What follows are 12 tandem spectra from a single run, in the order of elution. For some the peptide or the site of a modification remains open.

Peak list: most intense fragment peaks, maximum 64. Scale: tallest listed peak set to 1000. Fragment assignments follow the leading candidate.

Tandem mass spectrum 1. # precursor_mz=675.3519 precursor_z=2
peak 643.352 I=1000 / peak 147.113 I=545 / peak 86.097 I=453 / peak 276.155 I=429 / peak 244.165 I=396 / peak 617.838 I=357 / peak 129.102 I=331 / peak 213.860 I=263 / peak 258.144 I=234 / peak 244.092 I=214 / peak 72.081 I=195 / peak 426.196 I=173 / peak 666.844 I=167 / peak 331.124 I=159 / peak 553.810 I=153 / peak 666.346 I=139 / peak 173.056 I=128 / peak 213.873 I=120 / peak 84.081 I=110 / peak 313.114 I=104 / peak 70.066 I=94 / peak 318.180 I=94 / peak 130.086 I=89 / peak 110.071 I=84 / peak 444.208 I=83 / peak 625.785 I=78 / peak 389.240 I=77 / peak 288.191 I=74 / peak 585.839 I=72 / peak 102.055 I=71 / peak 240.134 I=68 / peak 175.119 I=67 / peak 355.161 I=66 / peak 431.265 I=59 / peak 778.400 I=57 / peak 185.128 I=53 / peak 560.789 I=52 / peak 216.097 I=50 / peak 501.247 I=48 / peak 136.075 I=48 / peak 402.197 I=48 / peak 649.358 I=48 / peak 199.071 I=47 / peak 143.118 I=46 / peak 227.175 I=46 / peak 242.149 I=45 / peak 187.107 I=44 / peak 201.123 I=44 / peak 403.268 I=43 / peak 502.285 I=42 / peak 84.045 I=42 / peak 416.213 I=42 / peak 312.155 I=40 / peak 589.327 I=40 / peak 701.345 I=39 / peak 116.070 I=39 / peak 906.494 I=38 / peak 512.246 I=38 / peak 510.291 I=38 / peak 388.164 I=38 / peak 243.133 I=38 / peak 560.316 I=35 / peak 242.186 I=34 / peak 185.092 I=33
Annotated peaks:
147.11  y1
276.16  y2
389.24  y3
649.36  y5
778.40  y6
906.49  y7
510.29  y8^2
553.81  y9^2
589.33  y10^2
617.84  y11^2
173.06  b2
244.09  b3
331.12  b4
444.21  b5
701.35  b7
129.10  y1-H2O
130.09  y1-NH3
258.14  y2-H2O
585.84  y11-CH4SO^2
313.11  b4-H2O
426.20  b5-H2O
216.10  a3
416.21  a5
643.35  prec-CH4SO^2
666.35  prec-H2O^2
666.84  prec-NH3^2
201.12  int SL
227.18  int LI
242.19  int LK
243.13  int IE
84.05  imm(E-H2O)
84.08  imm(K-NH3)
86.10  imm(L/I)
102.06  imm(E)
Plausible peptides:
#1 DGASLKEM[Oxidation]LIEK | 99%
Molecular formula: C57H100N14O21S | Precursor error: -1.2 ppm | Matched intensity: 70% | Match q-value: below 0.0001 | Observed mass: 1348.689 Da

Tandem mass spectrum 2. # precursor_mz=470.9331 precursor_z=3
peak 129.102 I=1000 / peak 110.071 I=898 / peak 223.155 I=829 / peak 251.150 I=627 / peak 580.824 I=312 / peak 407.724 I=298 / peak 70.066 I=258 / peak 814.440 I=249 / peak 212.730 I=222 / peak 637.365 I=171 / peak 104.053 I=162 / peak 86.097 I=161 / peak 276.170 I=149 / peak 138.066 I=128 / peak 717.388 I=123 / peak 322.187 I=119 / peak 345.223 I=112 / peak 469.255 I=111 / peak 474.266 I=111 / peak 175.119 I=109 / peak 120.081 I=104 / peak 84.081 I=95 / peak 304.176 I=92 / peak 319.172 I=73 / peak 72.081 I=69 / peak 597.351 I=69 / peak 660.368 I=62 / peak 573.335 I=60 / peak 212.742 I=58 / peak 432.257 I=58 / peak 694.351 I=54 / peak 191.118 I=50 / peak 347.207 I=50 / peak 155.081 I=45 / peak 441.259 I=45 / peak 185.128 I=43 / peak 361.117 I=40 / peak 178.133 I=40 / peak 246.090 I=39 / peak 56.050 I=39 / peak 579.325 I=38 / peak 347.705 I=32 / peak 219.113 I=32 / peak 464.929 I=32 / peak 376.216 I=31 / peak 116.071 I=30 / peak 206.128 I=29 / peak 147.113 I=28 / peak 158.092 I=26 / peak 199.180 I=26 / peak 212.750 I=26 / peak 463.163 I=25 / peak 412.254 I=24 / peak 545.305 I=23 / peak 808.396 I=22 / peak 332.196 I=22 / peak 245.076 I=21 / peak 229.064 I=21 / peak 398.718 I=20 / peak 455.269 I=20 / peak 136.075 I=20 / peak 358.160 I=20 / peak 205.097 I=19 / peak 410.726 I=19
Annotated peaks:
175.12  y1
345.22  y3
474.27  y4
573.34  y5
660.37  y6
717.39  y7
814.44  y8
407.72  y8^2
545.31  y10^2
580.82  y11^2
637.37  y12^2
251.15  b2
322.19  b3
469.26  b4
597.35  b5
347.71  b6^2
376.22  b7^2
158.09  y1-NH3
398.72  y8-H2O^2
304.18  b3-H2O
410.73  b8-H2O^2
223.16  a2
441.26  a4
464.93  prec-H2O^3
155.08  int PG
185.13  int IA
191.12  int AF-CO
219.11  int AF
276.17  int FK
332.20  int IAF
347.21  int AFK
70.07  imm(P)
72.08  imm(V)
84.08  imm(K-NH3)
86.10  imm(L/I)
110.07  imm(H)
120.08  imm(F)
Plausible peptides:
#1 HIAFKPGSVEGIR | 99%
Molecular formula: C64H103N19O17 | Precursor error: -0.3 ppm | Matched intensity: 71% | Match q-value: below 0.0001 | Observed mass: 1409.777 Da

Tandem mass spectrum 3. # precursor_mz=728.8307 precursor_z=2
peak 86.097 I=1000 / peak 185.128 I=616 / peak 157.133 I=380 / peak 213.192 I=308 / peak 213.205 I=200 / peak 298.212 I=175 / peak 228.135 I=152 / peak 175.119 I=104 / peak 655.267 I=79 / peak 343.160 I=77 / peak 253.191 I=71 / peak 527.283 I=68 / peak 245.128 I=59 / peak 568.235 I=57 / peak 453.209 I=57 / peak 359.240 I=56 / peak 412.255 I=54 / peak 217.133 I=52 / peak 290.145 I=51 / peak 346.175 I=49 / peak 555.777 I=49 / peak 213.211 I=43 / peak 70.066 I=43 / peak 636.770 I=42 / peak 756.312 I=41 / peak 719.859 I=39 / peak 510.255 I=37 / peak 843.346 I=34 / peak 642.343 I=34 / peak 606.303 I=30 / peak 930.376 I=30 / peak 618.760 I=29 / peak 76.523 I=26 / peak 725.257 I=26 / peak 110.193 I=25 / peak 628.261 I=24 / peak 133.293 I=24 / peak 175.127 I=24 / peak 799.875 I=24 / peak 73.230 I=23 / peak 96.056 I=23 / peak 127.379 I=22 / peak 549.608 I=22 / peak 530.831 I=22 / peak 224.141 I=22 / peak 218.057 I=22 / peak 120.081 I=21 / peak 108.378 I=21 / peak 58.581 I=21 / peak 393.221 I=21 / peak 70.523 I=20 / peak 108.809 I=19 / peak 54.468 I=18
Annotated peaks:
175.12  y1
290.15  y2
453.21  y3
568.24  y4
655.27  y5
756.31  y6
843.35  y7
930.38  y8
636.77  y11^2
185.13  b2
298.21  b3
412.26  b4
527.28  b5
628.26  y11-NH3^2
510.26  b5-NH3
157.13  a2
228.14  int IN
343.16  int IND
86.10  imm(L/I)
Plausible peptides:
#1 ALINDSSTSDYDR | 99%
Molecular formula: C59H93N17O26 | Precursor error: -0.6 ppm | Matched intensity: 67% | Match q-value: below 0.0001 | Observed mass: 1455.647 Da

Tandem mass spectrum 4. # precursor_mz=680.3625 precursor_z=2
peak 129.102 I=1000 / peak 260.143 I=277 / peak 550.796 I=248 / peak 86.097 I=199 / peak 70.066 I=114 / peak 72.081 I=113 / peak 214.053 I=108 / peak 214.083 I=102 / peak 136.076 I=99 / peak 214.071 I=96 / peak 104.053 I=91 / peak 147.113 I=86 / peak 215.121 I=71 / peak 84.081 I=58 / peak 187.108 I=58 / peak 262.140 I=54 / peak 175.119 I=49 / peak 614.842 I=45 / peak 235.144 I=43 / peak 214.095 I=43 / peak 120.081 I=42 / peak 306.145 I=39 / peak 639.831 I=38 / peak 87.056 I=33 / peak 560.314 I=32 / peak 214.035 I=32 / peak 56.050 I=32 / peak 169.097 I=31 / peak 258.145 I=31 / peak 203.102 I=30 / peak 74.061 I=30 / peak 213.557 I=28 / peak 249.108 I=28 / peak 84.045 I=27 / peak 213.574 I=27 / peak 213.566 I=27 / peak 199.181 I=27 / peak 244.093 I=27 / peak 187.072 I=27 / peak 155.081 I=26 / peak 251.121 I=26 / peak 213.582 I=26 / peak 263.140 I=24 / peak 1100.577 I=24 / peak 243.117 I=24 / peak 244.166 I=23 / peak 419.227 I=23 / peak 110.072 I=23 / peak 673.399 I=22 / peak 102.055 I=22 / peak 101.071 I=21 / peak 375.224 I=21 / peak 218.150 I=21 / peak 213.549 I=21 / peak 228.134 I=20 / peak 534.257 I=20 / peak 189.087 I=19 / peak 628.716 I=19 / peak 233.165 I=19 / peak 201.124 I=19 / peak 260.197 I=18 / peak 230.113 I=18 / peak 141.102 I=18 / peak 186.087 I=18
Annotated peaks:
175.12  y1
560.31  y5
673.40  y6
1100.58  y10
550.80  y10^2
614.84  y11^2
260.14  b2
243.12  b2-NH3
70.07  imm(P)
72.08  imm(V)
74.06  imm(T)
84.08  imm(K-NH3)
86.10  imm(L/I)
87.06  imm(N)
104.05  imm(M)
Plausible peptides:
#1 MKPGSWLVNTAR | 90%
Molecular formula: C60H98N18O16S | Precursor error: -1.8 ppm | Matched intensity: 33% | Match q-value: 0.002 | Observed mass: 1358.710 Da

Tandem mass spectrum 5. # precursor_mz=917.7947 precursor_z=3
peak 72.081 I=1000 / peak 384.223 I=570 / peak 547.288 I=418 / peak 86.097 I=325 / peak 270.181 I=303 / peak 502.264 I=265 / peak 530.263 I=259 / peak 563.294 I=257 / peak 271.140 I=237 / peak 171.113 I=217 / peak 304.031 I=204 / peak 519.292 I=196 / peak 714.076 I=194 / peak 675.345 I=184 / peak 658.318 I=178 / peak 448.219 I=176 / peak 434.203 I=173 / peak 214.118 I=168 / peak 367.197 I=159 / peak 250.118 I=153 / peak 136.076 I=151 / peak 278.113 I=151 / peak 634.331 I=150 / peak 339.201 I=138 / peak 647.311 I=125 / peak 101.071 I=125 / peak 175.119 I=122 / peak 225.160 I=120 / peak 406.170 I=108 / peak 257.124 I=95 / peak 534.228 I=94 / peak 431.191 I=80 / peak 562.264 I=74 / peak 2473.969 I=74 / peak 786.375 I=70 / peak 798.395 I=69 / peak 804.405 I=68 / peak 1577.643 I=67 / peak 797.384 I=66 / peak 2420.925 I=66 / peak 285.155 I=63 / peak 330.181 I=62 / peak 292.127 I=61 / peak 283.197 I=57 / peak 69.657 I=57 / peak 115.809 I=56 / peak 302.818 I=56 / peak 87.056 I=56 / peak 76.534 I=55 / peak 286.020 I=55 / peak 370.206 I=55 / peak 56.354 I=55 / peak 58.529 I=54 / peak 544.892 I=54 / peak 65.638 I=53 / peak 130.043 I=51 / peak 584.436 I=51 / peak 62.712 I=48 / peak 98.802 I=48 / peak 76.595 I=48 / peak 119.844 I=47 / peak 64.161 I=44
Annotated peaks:
175.12  y1
563.29  y4
634.33  y5
797.38  y6
171.11  b2
270.18  b3
384.22  b4
547.29  b5
675.35  b6
367.20  b4-NH3
530.26  b5-NH3
658.32  b6-NH3
786.38  b7-NH3
519.29  a5
214.12  int VN
250.12  int NY-CO
257.12  int QQ
271.14  int GVN
278.11  int NY
292.13  int YQ
339.20  int QLP
370.21  int QQL
406.17  int NYQ
434.20  int GVNY
534.23  int NYQQ
72.08  imm(V)
86.10  imm(L/I)
87.06  imm(N)
101.07  imm(Q)
136.08  imm(Y)
Plausible peptides:
#1 LGVNYQQLPC[Carbamidomethyl]NRPVSEVYAPYQR | 90%
Molecular formula: C122H187N35O36S | Precursor error: +0.9 ppm | Matched intensity: 71% | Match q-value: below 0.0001 | Observed mass: 2750.362 Da

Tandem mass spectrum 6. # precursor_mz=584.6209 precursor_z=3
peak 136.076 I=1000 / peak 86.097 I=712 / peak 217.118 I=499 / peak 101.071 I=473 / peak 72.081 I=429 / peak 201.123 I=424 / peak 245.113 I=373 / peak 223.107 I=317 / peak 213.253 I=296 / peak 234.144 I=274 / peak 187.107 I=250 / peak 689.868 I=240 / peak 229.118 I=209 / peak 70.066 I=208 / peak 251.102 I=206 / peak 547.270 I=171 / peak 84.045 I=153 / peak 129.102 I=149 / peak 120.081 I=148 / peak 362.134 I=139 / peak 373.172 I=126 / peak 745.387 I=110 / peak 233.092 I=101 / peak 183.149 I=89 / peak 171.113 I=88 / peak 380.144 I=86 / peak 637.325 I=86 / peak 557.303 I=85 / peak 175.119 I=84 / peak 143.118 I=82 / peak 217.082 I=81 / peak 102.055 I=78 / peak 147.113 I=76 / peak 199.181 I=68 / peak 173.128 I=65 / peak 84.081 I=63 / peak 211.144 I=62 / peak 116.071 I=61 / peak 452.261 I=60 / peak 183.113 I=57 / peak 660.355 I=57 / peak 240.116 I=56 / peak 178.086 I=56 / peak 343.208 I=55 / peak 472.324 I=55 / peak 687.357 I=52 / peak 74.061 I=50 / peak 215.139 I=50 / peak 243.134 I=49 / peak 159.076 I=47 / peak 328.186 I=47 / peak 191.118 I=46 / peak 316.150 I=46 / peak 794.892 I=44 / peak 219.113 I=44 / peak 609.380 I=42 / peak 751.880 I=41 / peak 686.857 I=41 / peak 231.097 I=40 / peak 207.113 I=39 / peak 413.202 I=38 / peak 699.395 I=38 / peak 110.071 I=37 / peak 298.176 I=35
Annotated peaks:
147.11  y1
74.06  y1^2
234.14  y2
547.27  y5
660.36  y6
637.33  y11^2
686.86  y12^2
794.89  y14^2
251.10  b2
380.14  b3
129.10  y1-H2O
217.12  y2-NH3
233.09  b2-H2O
362.13  b3-H2O
223.11  a2
173.13  int SI-CO
183.11  int SI-H2O
183.15  int LP-CO
201.12  int SI
211.14  int LP
217.08  int SE
229.12  int EV
316.15  int SEV
70.07  imm(P)
72.08  imm(V)
84.05  imm(E-H2O)
84.08  imm(K-NH3)
86.10  imm(L/I)
102.06  imm(E)
110.07  imm(H)
120.08  imm(F)
136.08  imm(Y)
687.36  y12^2 M+1
Plausible peptides:
#1 YSEVFESIHLPTDSK | 99%
Molecular formula: C79H118N18O27 | Precursor error: -0.3 ppm | Matched intensity: 66% | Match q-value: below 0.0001 | Observed mass: 1750.841 Da

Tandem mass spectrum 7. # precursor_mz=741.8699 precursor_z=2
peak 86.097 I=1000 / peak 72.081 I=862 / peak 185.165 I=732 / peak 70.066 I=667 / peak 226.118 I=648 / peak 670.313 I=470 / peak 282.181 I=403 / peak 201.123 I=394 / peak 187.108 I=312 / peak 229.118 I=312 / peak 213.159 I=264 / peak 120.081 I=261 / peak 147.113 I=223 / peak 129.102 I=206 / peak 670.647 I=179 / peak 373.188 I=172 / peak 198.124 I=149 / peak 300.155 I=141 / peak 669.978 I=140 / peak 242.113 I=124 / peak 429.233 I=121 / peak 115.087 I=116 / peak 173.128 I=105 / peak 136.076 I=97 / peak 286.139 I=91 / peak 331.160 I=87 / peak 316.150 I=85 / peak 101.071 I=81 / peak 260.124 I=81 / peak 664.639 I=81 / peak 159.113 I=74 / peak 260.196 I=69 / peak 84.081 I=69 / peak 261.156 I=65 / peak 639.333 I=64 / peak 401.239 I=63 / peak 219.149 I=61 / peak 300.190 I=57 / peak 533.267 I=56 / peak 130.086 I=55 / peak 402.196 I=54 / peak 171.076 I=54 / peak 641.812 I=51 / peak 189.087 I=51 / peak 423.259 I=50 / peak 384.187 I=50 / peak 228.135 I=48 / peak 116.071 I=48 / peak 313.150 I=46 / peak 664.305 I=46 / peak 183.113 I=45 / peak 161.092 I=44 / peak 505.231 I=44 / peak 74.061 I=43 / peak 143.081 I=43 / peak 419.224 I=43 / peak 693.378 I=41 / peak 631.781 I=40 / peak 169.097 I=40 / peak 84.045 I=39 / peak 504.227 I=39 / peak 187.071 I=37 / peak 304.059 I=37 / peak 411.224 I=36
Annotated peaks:
147.11  y1
260.20  y2
423.26  y3
639.33  y5
641.81  y12^2
201.12  b2
300.19  b3
429.23  b4
129.10  y1-H2O
130.09  y1-NH3
183.11  b2-H2O
282.18  b3-H2O
411.22  b4-H2O
173.13  a2
401.24  a4
286.14  int VEG
316.15  int SVE
72.08  imm(V)
74.06  imm(T)
84.05  imm(E-H2O)
84.08  imm(K-NH3)
86.10  imm(L/I)
136.08  imm(Y)
Plausible peptides:
#1 LSVEGSGDVTDYLK | 99%
Molecular formula: C64H103N15O25 | Precursor error: +0.2 ppm | Matched intensity: 41% | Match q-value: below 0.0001 | Observed mass: 1481.725 Da

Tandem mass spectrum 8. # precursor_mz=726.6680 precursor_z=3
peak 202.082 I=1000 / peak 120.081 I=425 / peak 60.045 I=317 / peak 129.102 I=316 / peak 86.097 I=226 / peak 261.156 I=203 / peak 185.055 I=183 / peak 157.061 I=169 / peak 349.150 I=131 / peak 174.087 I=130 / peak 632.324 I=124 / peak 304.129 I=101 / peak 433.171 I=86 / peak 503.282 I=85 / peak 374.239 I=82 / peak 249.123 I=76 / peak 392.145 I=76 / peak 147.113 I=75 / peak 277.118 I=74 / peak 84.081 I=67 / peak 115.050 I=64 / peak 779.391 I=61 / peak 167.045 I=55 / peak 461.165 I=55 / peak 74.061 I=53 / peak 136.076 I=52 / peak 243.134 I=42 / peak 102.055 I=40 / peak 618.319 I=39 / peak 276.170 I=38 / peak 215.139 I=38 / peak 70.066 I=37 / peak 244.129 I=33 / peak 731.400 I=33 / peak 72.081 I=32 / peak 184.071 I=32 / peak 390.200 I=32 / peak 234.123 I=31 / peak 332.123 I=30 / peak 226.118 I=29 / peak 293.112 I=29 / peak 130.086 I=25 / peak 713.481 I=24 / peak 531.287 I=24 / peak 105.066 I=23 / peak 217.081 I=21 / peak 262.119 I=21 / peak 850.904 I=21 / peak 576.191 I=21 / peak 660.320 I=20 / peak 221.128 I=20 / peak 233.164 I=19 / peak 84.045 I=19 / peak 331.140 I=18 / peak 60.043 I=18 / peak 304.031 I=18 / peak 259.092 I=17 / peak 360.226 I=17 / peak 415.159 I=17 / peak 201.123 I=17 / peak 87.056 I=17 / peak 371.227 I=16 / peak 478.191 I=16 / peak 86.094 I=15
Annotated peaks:
147.11  y1
74.06  y1^2
261.16  y2
374.24  y3
503.28  y4
632.32  y5
779.39  y6
390.20  y6^2
850.90  y14^2
202.08  b2
349.15  b3
478.19  b4
129.10  y1-H2O
130.09  y1-NH3
244.13  y2-NH3
184.07  b2-H2O
185.06  b2-NH3
331.14  b3-H2O
332.12  b3-NH3
461.17  b4-NH3
576.19  b5-NH3
60.05  a1
174.09  a2
201.12  int LS
215.14  int EI-CO
217.08  int DT
221.13  int TF-CO
234.12  int NF-CO
243.13  int EI
249.12  int TF
259.09  int EE
262.12  int NF
276.17  int FK
277.12  int FE
392.15  int FED
84.05  imm(E-H2O)
84.08  imm(K-NH3)
86.10  imm(L/I)
87.06  imm(N)
102.06  imm(E)
120.08  imm(F)
Plausible peptides:
#1 SNFEDFKLSDDTFEEINK | 99%
Molecular formula: C96H140N22O36 | Precursor error: +1.0 ppm | Matched intensity: 82% | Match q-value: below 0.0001 | Observed mass: 2176.982 Da

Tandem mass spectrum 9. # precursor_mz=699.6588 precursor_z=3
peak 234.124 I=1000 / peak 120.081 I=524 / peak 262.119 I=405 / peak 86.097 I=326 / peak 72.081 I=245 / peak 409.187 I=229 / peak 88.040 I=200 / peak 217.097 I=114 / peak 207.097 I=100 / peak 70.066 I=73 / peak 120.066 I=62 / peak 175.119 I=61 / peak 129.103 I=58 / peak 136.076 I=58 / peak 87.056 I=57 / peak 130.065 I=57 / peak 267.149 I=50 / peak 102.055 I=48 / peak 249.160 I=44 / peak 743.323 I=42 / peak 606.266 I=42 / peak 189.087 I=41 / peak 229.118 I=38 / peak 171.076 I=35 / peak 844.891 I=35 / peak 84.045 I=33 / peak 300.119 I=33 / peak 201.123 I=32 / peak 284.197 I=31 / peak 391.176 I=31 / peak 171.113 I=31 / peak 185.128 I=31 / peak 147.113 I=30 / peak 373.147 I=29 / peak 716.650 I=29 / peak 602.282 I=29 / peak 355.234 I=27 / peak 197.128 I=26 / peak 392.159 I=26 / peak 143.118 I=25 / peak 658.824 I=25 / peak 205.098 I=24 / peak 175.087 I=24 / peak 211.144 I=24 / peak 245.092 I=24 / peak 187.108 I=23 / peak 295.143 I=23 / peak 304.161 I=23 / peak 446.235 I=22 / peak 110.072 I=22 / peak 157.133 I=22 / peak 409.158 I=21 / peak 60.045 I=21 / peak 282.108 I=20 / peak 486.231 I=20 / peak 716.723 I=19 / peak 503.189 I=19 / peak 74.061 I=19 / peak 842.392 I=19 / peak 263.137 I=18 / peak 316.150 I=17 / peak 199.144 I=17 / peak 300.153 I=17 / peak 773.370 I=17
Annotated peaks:
175.12  y1
304.16  y2
446.24  y4
606.27  y5
743.32  y6
842.39  y7
602.28  y10^2
658.82  y11^2
844.89  y15^2
262.12  b2
409.19  b3
245.09  b2-NH3
391.18  b3-H2O
392.16  b3-NH3
87.06  a1
234.12  a2
199.14  int VV
201.12  int ID-CO
205.10  int FG
229.12  int ID
267.15  int FF-CO
295.14  int FF
373.15  int GSNN
60.05  imm(S)
72.08  imm(V)
84.05  imm(E-H2O)
86.10  imm(L/I)
88.04  imm(D)
102.06  imm(E)
110.07  imm(H)
120.08  imm(F)
Plausible peptides:
#1 NFFGSNNIDFVVHC[Carbamidomethyl]AAER | 99%
Molecular formula: C92H133N27O28S | Precursor error: +0.6 ppm | Matched intensity: 76% | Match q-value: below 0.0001 | Observed mass: 2095.955 Da

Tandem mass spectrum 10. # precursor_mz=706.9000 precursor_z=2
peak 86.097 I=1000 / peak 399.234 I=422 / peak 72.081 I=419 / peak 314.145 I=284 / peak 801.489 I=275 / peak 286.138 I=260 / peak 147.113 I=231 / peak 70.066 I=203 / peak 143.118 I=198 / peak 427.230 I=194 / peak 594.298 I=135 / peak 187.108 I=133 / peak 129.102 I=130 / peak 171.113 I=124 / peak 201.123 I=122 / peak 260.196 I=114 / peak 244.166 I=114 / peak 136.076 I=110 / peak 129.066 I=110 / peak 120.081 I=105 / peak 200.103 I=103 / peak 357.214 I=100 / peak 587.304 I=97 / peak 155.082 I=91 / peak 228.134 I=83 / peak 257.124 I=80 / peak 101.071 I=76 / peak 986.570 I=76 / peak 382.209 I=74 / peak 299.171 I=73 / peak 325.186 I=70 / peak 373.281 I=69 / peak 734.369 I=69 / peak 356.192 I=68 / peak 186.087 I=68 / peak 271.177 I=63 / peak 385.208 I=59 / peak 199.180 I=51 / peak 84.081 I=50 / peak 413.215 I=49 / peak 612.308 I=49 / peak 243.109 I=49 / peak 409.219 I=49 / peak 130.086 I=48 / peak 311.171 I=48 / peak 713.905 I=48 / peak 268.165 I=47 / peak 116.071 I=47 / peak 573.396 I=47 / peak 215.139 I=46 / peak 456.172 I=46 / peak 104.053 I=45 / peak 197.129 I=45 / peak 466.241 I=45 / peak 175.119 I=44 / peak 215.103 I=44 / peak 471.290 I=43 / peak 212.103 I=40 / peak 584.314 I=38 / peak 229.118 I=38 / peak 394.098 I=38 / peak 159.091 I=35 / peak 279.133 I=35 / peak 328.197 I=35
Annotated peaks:
147.11  y1
260.20  y2
200.10  b2
299.17  b3
129.10  y1-H2O
130.09  y1-NH3
427.23  b8-H2O^2
101.07  a1
271.18  a3
382.21  int VNAP
385.21  int AVVD
70.07  imm(P)
72.08  imm(V)
84.08  imm(K-NH3)
86.10  imm(L/I)
104.05  imm(M)
Plausible peptides:
#1 QAVVDKMVNAPIK | 45%
#2 GIDVSDIQLNLPK isolated at M+1 | 5%
More than one sequence is compatible with the scan.
Observed mass: 1411.785 Da

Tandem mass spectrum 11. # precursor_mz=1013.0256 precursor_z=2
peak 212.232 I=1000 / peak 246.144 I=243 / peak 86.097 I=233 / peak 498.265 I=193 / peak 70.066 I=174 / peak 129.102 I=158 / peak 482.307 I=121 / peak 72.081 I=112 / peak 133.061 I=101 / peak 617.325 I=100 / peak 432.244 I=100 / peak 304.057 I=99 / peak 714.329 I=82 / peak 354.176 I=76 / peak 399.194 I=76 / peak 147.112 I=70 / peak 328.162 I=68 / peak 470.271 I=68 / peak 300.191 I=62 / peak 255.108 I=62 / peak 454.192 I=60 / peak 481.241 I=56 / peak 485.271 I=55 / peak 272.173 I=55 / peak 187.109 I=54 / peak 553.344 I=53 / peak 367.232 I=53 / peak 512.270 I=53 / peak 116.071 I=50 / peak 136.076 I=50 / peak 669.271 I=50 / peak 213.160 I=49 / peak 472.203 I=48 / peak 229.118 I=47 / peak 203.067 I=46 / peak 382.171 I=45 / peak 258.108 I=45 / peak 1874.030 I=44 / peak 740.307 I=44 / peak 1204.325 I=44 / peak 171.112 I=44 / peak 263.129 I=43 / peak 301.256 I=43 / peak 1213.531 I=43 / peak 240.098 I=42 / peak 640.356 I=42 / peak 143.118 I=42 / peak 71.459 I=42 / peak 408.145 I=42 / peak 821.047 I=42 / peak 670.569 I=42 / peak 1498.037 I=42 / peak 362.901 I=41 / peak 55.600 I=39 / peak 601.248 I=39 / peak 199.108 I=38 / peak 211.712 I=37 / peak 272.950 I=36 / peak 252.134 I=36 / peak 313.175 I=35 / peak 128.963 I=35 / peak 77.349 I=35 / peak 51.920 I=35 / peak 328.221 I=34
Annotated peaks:
133.06  y1
246.14  y2
432.24  y4
617.33  y6
171.11  b2
399.19  b4
498.27  b5
229.12  y2-NH3
382.17  b4-NH3
481.24  b5-NH3
143.12  a2
470.27  a5
300.19  int SVL
328.16  int VNN
70.07  imm(P)
72.08  imm(V)
86.10  imm(L/I)
Plausible peptides:
#1 AVNNVIEFSHSPIGQSVLN | 90%
Molecular formula: C89H141N25O29 | Precursor error: +1.9 ppm | Matched intensity: 34% | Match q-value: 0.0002 | Observed mass: 2024.037 Da

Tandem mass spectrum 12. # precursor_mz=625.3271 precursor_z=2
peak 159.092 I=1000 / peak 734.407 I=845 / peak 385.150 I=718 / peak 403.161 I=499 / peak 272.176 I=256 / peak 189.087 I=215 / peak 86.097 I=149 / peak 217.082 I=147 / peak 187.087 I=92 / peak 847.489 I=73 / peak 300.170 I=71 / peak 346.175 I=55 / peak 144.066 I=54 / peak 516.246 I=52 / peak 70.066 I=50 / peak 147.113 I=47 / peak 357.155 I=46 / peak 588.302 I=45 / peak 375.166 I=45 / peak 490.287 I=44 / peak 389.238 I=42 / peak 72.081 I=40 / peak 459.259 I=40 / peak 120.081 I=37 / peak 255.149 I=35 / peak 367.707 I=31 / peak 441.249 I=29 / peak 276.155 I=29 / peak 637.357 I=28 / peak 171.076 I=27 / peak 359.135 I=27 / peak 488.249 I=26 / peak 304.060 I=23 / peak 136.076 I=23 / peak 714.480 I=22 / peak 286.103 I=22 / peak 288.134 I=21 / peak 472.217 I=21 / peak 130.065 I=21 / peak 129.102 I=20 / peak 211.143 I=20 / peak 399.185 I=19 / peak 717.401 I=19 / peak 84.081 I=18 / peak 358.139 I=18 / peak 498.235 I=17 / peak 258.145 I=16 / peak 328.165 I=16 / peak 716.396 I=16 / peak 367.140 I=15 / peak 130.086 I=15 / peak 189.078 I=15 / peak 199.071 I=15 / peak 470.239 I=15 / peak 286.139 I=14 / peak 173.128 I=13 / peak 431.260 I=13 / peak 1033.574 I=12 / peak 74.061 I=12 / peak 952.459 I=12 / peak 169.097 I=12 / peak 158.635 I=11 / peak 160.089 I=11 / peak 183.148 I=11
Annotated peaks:
147.11  y1
276.16  y2
389.24  y3
490.29  y4
637.36  y5
734.41  y6
367.71  y6^2
847.49  y7
1033.57  y8
217.08  b2
403.16  b3
516.25  b4
129.10  y1-H2O
130.09  y1-NH3
258.15  y2-H2O
716.40  y6-H2O
199.07  b2-H2O
385.15  b3-H2O
498.24  b4-H2O
189.09  a2
375.17  a3
488.25  a4
183.15  int IP-CO
211.14  int IP
272.18  int WI-CO
288.13  int TW
300.17  int WI
328.17  int PFT-H2O
346.18  int PFT
459.26  int IPFT
588.30  int PFTLE
70.07  imm(P)
74.06  imm(T)
84.08  imm(K-NH3)
86.10  imm(L/I)
120.08  imm(F)
159.09  imm(W)
Plausible peptides:
#1 DTWIPFTLEK | 99%
Molecular formula: C60H88N12O17 | Precursor error: +0.5 ppm | Matched intensity: 88% | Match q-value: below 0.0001 | Observed mass: 1248.640 Da

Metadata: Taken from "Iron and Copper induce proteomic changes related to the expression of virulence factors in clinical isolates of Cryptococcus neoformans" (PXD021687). The material is from Cryptococcus neoformans VNI. The sample: strain: clinical isolate 2807 (VNI); material: cytoplasmic protein extract of yeast cells; medium: minimal medium. Protease used: trypsin. The instrument used was Q Exactive HF.